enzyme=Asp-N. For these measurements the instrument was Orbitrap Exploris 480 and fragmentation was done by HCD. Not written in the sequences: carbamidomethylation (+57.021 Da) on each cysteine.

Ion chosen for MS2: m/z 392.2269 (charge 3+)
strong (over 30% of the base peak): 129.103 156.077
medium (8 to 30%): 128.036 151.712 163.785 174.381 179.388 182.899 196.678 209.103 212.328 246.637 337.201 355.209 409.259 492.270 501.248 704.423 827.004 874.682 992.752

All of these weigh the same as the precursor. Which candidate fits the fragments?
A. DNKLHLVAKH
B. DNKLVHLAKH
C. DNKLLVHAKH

C = DNKLLVHAKH. Ion types: b and y; matched: 4 for A, 4 for B and 6 for C.

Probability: 99%
Assignments: y1 = 156.08; y3 = 355.21; y4 = 492.27; y4++ = 246.64; y6 = 704.42; y7++ = 409.26; y3-H2O = 337.20; internal-HA = 209.10